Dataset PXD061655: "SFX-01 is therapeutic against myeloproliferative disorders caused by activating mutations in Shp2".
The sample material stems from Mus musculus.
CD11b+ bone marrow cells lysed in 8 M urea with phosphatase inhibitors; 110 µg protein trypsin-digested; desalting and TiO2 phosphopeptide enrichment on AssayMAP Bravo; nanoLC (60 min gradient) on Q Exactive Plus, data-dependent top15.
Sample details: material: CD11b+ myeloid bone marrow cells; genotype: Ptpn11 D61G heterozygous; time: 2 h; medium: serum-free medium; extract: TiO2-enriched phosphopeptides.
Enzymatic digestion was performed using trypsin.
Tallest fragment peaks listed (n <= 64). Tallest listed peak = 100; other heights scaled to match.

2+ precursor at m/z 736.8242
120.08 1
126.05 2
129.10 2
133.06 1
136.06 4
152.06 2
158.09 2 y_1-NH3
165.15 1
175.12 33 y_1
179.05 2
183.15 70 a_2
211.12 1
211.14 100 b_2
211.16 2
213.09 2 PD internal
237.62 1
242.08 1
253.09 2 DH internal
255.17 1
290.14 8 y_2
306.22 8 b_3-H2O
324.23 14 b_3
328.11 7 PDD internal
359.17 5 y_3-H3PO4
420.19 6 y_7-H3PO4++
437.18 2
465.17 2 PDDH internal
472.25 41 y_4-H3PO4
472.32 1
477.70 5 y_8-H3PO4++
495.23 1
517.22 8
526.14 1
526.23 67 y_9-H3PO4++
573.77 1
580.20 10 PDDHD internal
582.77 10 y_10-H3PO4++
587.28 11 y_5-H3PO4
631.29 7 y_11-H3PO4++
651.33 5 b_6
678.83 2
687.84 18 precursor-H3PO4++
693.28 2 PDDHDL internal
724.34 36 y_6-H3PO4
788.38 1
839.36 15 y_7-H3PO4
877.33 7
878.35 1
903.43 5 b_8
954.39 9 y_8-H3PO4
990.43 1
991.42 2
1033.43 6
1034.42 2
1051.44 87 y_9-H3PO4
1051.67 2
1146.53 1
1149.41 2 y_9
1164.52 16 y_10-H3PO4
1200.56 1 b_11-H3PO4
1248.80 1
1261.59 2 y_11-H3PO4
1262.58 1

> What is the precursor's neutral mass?
The calculation (m/z − 1.00728) × 2 returns 1471.634 Da.

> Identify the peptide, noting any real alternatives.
{"LPLPDDHDLS(ph)DR": "99%"}